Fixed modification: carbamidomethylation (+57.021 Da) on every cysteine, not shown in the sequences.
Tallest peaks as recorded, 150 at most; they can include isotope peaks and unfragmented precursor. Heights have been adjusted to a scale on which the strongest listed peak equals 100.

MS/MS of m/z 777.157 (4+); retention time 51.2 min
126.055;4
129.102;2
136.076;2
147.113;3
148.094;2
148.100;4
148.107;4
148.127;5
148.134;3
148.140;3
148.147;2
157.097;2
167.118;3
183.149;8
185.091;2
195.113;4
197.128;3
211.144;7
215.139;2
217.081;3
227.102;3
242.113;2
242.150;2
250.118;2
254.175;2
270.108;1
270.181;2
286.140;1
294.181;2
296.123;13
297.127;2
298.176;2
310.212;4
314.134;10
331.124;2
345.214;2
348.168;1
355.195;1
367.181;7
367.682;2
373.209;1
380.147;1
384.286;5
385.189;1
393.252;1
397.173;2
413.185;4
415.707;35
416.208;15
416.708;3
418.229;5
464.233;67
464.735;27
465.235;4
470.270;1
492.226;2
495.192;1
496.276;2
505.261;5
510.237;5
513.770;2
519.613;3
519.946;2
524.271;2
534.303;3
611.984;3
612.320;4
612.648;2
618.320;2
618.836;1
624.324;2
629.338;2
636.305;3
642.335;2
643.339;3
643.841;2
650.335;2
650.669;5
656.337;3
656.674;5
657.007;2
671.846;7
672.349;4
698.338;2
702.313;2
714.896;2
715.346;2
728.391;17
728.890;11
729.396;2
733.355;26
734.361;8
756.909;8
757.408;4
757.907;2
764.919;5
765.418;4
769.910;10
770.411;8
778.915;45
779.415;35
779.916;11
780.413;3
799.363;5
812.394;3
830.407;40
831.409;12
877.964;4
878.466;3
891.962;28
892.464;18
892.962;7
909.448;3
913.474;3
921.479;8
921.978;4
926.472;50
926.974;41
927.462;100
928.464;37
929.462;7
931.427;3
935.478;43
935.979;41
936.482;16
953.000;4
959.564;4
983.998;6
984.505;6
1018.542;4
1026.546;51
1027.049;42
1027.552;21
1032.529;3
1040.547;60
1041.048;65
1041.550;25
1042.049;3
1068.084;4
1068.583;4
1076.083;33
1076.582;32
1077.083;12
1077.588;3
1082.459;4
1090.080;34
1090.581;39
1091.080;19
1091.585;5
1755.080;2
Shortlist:
- RREAEALLQSMGLTPESPIVPPPMSPSSK: 99%
Modifications: none
Intensity explained: 76%
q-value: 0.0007
Species: Homo sapiens
Precursor neutral mass: 3104.599 Da
Residues whose order the peaks leave open: R1-E5, A6-L8, S10-M11, P15-E16, P26-S28
Annotation: 927.462 y9, 464.233 y9++, 1041.048 b19++ M+1, 1040.547 b19++, 926.472 b17-H2O++, 778.915 b14++, 935.478 b17++, 935.979 b17++ M+1, 926.974 b17-H2O++ M+1, 830.407 y8, 1090.581 b20++ M+1, 928.464 y9 M+1, 415.707 y8++, 779.415 b14++ M+1, 1090.080 b20++, 891.962 b16++, 464.735 y9++ M+1, 733.355 y7, 1041.550 b19++ M+2, 1091.080 b20++ M+2, 892.464 b16++ M+1, 728.391 b13++, 936.482 b17++ M+2, 416.208 y8++ M+1, 296.123 internal PES-H2O, 831.409 y8 M+1, 779.916 b14++ M+2, 728.890 b13++ M+1, 314.134 internal PES, 769.910 b14-H2O++, 770.411 b14-H2O++ M+1, 183.149 internal PI-CO, 734.361 y7 M+1, 929.462 y9 M+2, 211.144 internal PI, 671.846 b12++, 367.181 y7++, 892.962 b16++ M+2, 983.998 b18++, 984.505 b18++ M+1, 505.261 y5, 418.229 y4, 1091.585 b20++ M+3, 656.674 b18+++ M+1, 510.237 internal PPPMS, 465.235 y9++ M+2, 310.212 internal PIV, 195.113 internal PP, 672.349 b12++ M+1, 413.185 internal PPMS, 534.303 b9++, 227.102 internal PE, 217.081 internal ES, 519.613 b14+++, 812.394 y8-H2O, 1042.049 b19++ M+3, 656.337 b18+++, 909.448 y9-H2O, 780.413 b14++ M+3, 416.708 y8++ M+2, 636.305 y6, 197.128 internal VP, 643.339 b11++, 147.113 y1, 167.118 internal PP-CO, 519.946 b14+++ M+1, 129.102 y1-H2O, 643.841 b11++ M+1, 657.007 b18+++ M+2, 729.396 b13++ M+2, 367.682 y7++ M+1, 294.181 internal VPP, 642.335 b5, 524.271 internal PESPI, 185.091 internal SP, 215.139 internal LT, 715.346 y7-H2O, 242.150 internal LQ, 157.097 internal SP-CO, 297.127 internal PES-H2O M+1, 298.176 internal SPI, 513.770 y10++, 624.324 b5-H2O, 618.836 y12++, 470.270 b8++

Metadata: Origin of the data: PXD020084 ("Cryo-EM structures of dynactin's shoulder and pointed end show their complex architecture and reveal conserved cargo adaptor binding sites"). Species of origin: Homo sapiens. Proteolysis was carried out with trypsin. The mass spectrometer was Orbitrap Fusion Lumos.